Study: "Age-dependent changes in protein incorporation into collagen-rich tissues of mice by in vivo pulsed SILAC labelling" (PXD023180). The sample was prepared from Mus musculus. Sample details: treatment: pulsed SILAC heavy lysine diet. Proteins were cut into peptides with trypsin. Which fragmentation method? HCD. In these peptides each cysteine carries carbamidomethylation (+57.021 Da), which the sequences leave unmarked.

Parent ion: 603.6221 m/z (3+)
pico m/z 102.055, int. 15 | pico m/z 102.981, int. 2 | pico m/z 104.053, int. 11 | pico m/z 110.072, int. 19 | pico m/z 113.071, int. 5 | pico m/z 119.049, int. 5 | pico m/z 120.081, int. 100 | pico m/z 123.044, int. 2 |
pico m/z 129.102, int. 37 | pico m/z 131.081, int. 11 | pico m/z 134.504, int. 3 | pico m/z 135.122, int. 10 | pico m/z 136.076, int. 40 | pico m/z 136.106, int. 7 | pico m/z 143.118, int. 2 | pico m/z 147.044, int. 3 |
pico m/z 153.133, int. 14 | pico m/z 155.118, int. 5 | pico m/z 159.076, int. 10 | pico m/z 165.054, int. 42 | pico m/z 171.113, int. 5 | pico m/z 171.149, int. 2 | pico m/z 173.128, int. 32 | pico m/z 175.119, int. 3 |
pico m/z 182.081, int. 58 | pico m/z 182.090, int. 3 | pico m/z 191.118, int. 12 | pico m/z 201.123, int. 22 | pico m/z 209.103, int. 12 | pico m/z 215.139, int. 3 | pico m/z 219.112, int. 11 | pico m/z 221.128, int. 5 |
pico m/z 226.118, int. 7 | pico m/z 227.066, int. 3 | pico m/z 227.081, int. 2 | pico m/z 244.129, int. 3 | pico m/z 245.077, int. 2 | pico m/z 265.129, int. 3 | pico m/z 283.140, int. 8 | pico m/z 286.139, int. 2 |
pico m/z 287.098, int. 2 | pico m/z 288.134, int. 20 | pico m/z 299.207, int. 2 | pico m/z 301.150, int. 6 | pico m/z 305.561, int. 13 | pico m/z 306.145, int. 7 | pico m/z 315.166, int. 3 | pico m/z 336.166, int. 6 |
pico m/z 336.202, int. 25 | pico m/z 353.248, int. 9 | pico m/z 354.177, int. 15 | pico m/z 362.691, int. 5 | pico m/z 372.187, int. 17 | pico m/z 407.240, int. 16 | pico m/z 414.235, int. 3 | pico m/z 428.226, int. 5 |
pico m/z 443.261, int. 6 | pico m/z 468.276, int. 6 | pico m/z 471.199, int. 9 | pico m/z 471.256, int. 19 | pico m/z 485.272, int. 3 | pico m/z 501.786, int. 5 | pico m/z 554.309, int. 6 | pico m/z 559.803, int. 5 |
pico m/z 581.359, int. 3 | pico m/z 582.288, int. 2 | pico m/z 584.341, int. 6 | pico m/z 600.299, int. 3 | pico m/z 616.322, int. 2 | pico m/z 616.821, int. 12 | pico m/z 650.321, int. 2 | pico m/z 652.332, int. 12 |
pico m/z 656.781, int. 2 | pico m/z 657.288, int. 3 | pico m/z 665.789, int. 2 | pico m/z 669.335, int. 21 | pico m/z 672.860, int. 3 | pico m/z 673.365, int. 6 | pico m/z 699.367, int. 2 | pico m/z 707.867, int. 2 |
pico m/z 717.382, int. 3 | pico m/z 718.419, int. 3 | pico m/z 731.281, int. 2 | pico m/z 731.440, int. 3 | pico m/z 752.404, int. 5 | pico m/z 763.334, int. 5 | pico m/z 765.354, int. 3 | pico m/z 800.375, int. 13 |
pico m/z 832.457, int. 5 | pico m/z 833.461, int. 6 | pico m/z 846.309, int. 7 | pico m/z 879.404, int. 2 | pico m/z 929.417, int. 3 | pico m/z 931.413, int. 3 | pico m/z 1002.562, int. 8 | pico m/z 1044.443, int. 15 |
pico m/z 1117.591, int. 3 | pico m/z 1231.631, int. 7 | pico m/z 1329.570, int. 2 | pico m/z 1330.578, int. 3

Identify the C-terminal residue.
Tyrosine (Y)

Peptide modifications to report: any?
Negative.

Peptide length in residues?
It contains 16 residues.

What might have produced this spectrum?
VVHAFDMEDLGDKAVY
Chance of being right: 0.99
Alternative assignments: none in contention

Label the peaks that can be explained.
102.055 (Imm-E); 104.053 (Imm-M); 110.072 (Imm-H); 120.081 (Imm-F); 136.076 (Imm-Y); 171.149 (a2); 182.081 (y1); 286.139 (internal DLG); 299.207 (internal KAV); 301.150 (internal GDK); 315.166 (internal DKA); 336.202 (b3); 372.187 (internal GDKA); 407.240 (b4); 414.235 (internal LGDK); 471.199 (internal HAFD); 554.309 (b5); 652.332 (y6); 669.335 (b6); 800.375 (b7); 929.417 (b8); 1044.443 (b9); 1329.570 (b12); 1330.578 (b12 isotope)

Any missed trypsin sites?
It contains 1, located after K13.

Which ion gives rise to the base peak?
mz=120.081; ion=Imm-F; description=the immonium ion of phenylalanine

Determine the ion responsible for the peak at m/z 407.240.
Identity of m/z 407.240: b4 - the first 4 residues (VVHA), charge 1+.

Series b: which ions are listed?
b3, b4, b5, b6, b7, b8, b9 and b12.